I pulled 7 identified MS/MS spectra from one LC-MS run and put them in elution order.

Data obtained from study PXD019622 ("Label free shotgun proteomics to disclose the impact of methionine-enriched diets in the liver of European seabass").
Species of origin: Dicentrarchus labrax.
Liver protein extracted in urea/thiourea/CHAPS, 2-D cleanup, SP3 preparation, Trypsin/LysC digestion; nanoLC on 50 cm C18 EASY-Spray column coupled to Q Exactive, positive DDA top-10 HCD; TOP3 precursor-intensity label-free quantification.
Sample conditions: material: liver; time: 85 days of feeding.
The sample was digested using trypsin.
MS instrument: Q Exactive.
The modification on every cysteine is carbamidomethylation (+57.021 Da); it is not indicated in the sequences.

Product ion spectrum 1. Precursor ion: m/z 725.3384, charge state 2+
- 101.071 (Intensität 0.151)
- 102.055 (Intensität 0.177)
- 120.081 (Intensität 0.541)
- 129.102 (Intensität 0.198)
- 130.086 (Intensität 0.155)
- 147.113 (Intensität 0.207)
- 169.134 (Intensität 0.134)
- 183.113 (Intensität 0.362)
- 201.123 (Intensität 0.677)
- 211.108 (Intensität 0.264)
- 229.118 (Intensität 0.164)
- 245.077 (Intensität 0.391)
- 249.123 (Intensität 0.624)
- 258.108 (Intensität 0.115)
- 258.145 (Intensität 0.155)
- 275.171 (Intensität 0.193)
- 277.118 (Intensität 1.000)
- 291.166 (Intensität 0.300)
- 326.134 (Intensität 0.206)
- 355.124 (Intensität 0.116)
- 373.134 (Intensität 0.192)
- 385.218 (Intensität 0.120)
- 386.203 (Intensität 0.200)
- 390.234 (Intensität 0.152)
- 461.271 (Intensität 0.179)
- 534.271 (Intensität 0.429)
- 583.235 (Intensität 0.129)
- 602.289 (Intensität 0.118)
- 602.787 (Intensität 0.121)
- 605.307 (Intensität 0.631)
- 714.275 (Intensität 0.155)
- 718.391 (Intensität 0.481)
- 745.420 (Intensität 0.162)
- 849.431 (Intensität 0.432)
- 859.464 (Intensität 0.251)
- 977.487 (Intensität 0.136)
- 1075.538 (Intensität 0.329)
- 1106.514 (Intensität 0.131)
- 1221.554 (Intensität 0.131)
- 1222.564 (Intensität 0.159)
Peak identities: 101.07 = Q immonium | 102.06 = a(1) | 129.10 = y(1)-18 | 130.09 = y(1)-17 | 147.11 = y(1) | 201.12 = a(2) | 211.11 = b(2)-18 | 229.12 = b(2) | 245.08 = int(DE) | 258.11 = int(EQ) | 258.15 = y(2)-17 | 275.17 = y(2) | 326.13 = b(3)-18 | 355.12 = int(DEQ-18) | 373.13 = int(DEQ) | 385.22 = y(3)-18 | 386.20 = y(3)-17 | 534.27 = y(4) | 583.24 = b(5)-18 | 605.31 = y(5) | 714.28 = b(6)-18 | 718.39 = y(6) | 849.43 = y(7) | 977.49 = y(8) | 1221.55 = y(10) | 1222.56 = y(10) iso1
Peptide call: EVDEQMLAMQQK (very strong)
Intensity explained: 59%
Protein: Tubulin beta chain (TUB, E6ZF69)
Protein positions: 325-336
Taxon: Dicentrarchus labrax
Likely interfering peptide: FEVSENGNLAVSGK, 2+, precursor 725.86. Ions: 277.12 = b(2) | 291.17 = y(3) | 390.23 = y(4) | 461.27 = y(5) | 745.42 = y(8) | 859.46 = y(9) | 1075.54 = y(11)

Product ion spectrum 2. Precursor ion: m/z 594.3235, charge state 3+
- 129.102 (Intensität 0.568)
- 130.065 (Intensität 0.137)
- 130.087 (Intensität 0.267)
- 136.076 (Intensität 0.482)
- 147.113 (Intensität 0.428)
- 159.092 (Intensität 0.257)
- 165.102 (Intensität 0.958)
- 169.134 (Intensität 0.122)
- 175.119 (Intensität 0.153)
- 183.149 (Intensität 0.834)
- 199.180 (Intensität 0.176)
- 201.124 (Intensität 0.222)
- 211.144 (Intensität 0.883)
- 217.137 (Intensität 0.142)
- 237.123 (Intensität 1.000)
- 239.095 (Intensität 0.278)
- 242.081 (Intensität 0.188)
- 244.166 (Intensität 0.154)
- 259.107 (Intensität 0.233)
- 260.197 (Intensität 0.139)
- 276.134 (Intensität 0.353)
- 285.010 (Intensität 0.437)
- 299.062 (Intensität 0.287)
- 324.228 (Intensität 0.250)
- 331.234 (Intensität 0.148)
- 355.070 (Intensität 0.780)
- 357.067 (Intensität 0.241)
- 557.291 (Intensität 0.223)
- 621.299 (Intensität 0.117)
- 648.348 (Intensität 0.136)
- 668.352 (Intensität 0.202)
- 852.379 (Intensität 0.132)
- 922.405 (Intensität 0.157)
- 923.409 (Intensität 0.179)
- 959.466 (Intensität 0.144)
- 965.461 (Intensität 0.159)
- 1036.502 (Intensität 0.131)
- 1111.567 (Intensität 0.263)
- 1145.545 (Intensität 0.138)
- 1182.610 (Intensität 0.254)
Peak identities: 129.10 = y(1)-18 | 130.09 = y(1)-17 | 147.11 = y(1) | 259.11 = b(2)-17 | 260.20 = y(2) | 276.13 = b(2) | 331.23 = y(3) | 648.35 = y(12)(2+) | 1111.57 = y(10) | 1182.61 = y(11)
Peptide call: FQPLLAGMNNHNIALK (strong)
Intensity explained: 23%

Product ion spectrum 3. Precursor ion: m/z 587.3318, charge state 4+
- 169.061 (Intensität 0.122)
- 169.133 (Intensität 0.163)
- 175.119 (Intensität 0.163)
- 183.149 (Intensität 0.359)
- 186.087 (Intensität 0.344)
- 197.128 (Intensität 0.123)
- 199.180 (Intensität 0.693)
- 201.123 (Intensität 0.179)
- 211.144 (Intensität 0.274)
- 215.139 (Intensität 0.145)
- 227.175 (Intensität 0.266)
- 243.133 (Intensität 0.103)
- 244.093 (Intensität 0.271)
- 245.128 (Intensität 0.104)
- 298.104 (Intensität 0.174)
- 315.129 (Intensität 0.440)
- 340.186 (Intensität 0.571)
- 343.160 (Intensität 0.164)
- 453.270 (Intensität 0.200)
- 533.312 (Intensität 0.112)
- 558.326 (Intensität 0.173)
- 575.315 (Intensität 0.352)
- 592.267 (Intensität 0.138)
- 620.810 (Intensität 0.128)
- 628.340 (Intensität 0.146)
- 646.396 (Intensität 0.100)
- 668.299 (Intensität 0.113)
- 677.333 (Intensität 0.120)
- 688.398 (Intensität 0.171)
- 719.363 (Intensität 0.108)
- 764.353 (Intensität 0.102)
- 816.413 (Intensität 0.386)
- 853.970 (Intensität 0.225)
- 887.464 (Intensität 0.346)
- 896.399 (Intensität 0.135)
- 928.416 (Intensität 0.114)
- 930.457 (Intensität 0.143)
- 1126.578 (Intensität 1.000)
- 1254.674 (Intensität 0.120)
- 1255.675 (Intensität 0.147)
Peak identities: 175.12 = y(1) | 199.18 = a(2) | 227.18 = b(2) | 315.13 = int(ANE) | 340.19 = int(PIE) | 343.16 = int(NEV) | 453.27 = int(PIEI) | 719.36 = y(5) | 816.41 = y(6) | 853.97 = y(14)(2+) | 930.46 = y(7) | 1126.58 = y(9) | 1254.67 = y(10) | 1255.68 = y(10) iso1
Peptide call: LLANEVPIEIKPVNPPHFYR (strong)
Intensity explained: 50%
Protein: Acyl-coenzyme A thioesterase 8 (ACOT8, E6ZG77)
Protein positions: 203-222
Taxon: Dicentrarchus labrax

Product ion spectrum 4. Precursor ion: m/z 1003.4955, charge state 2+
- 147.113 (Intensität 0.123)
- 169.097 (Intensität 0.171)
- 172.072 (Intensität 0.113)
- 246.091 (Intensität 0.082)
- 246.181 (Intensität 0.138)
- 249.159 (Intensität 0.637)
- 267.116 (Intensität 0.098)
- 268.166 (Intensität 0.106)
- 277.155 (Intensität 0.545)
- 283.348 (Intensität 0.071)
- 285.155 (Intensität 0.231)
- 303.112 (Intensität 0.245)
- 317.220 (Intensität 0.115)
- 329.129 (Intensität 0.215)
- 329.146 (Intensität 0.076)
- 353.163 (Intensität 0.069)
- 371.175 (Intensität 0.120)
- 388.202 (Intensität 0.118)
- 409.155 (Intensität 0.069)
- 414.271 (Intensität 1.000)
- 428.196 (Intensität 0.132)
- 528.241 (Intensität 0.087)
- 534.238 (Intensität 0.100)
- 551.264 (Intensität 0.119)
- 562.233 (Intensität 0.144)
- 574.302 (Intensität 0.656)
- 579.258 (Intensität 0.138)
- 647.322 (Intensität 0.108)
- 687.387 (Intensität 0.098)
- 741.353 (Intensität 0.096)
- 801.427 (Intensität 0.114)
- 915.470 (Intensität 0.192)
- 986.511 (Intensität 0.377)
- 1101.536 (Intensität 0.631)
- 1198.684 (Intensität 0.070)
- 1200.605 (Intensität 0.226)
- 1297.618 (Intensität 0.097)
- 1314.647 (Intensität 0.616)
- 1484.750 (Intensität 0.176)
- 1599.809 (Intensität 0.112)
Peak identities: 147.11 = y(1) | 169.10 = int(PA) | 172.07 = int(NG) | 246.09 = int(MN) | 246.18 = y(2) | 249.16 = a(2) | 268.17 = int(PAV) | 277.16 = b(2) | 285.16 = int(NGI) | 303.11 = int(MNG) | 317.22 = y(3) | 329.13 = int(CPA) | 329.15 = int(NVD) | 371.18 = int(ICP) | 409.16 = int(YMN) | 414.27 = y(4) | 428.20 = int(CPAV) | 551.26 = a(5) | 562.23 = b(5)-17 | 574.30 = y(5) | 579.26 = b(5) | 687.39 = y(6) | 801.43 = y(7) | 915.47 = y(8) | 986.51 = y(9) | 1101.54 = y(10) | 1200.61 = y(11) | 1297.62 = y(12)-17 | 1314.65 = y(12) | 1484.75 = y(14)
Peptide call: IYMNGINVDANNICPAVK (very strong)
Intensity explained: 89%

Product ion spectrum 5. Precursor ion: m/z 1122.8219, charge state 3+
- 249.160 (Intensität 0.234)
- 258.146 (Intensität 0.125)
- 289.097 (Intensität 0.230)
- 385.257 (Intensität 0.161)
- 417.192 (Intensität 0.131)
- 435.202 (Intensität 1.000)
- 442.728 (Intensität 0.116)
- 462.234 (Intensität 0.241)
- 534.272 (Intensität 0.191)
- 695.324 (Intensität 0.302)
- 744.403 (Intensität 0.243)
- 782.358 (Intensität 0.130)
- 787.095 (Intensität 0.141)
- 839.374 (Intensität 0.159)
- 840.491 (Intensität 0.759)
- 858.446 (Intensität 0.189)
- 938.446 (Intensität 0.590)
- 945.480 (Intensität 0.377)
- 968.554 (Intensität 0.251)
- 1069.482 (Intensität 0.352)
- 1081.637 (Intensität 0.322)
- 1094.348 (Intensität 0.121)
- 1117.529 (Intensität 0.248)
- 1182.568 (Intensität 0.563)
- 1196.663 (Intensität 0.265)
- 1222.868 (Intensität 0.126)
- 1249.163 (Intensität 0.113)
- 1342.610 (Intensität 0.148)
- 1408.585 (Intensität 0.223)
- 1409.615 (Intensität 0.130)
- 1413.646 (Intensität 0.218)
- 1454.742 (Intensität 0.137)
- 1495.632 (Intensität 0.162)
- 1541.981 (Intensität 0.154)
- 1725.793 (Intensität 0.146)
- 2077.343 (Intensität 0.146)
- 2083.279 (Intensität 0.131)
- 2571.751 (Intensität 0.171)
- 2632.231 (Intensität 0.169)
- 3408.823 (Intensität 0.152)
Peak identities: 258.15 = y(2)-17 | 289.10 = int(CQ) | 417.19 = y(3)-18 | 435.20 = y(3) | 534.27 = y(4) | 695.32 = b(6) | 744.40 = y(6) | 782.36 = b(7) | 839.37 = b(8) | 858.45 = y(8) | 938.45 = b(9) | 945.48 = y(9) | 1069.48 = b(10) | 1117.53 = y(11) | 1182.57 = b(11) | 1342.61 = b(12) | 1408.59 = y(13) | 1413.65 = b(13) | 1495.63 = y(14)
Peptide call: HWGSNISGVMICAGGDGATSCMGDSGGPLVCQK (very strong)
Intensity explained: 57%
Protein: chymotrypsin (LOC127351038, A0A8C4HM90)
Protein positions: 190-222
Taxon: Dicentrarchus labrax

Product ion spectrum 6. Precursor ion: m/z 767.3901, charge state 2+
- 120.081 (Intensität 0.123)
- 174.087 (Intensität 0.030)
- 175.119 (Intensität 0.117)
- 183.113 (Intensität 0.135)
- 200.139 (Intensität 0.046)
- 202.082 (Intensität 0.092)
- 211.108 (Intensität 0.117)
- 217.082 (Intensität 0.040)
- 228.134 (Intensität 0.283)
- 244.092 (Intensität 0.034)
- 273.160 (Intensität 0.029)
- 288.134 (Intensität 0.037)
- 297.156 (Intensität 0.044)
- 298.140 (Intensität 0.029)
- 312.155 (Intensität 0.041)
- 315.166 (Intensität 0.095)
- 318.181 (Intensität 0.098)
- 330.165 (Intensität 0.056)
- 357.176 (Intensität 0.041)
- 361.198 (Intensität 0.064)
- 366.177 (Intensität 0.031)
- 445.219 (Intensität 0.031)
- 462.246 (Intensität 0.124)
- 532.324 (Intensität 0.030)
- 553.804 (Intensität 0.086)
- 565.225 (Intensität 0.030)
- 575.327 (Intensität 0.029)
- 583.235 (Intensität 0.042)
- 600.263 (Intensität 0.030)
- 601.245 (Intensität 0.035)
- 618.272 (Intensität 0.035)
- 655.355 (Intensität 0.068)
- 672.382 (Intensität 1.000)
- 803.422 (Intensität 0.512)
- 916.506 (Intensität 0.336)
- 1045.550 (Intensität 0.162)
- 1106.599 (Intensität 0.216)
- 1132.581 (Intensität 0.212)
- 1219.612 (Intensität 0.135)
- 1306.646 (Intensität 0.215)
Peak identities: 174.09 = int(NS-28) | 175.12 = y(1) | 200.14 = a(2) | 202.08 = int(NS) | 211.11 = b(2)-17 | 217.08 = int(SE) | 228.13 = b(2) | 288.13 = int(TW) | 297.16 = b(3)-18 | 298.14 = b(3)-17 | 312.16 = int(SEL-18) | 315.17 = b(3) | 330.17 = int(SEL) | 361.20 = y(2) | 445.22 = y(3)-17 | 462.25 = y(3) | 575.33 = y(4) | 600.26 = b(6)-18 | 601.25 = b(6)-17 | 618.27 = b(6) | 655.36 = y(5)-17 | 672.38 = y(5) | 803.42 = y(6) | 916.51 = y(7) | 1045.55 = y(8) | 1132.58 = y(9) | 1219.61 = y(10) | 1306.65 = y(11)
Peptide call: LNSSSELMPITWR (very strong)
Intensity explained: 82%
Protein: Glycine cleavage system P protein (gldc, A0A8C4I757)
Protein positions: 573-585
Taxon: Dicentrarchus labrax

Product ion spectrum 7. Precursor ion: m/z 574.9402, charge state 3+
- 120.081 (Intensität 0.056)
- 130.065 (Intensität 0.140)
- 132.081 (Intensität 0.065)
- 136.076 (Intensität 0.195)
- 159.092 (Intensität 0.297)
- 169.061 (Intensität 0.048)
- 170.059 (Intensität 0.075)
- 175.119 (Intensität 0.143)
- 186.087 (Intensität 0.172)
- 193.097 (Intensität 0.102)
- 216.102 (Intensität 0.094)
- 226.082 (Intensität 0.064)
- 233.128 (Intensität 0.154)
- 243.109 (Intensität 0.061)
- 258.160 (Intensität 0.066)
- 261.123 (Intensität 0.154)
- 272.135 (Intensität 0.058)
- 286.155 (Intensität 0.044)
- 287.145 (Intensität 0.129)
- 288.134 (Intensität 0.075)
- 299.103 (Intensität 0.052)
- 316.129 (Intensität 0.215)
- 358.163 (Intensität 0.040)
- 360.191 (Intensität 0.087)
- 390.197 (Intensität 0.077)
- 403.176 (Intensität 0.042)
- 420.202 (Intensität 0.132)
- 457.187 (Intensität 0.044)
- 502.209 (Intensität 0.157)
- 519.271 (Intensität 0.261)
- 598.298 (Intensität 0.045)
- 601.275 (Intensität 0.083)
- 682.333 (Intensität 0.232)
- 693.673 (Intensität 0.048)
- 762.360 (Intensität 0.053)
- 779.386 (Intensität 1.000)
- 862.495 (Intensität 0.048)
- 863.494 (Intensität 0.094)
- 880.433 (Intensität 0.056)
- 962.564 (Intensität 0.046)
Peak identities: 136.08 = Y immonium | 159.09 = W immonium | 175.12 = y(1) | 233.13 = int(PY-28) | 243.11 = int(NQ) | 258.16 = int(WV-28) | 261.12 = int(PY) | 272.14 = y(2)-17 | 286.16 = int(WV) | 288.13 = a(2) | 316.13 = b(2) | 360.19 = int(PYV) | 390.20 = y(6)(2+) | 403.18 = y(3)-17 | 420.20 = y(3) | 502.21 = b(3) | 519.27 = y(4) | 601.28 = b(4) | 682.33 = y(5) | 762.36 = y(6)-17 | 779.39 = y(6) | 880.43 = y(7)
Peptide call: WEWVNQTPYVMNR (very strong)
Intensity explained: 73%
Protein: C-type lectin domain-containing protein (LOC127359033, A0A8P4KMY6)
Protein positions: 214-226
Taxon: Dicentrarchus labrax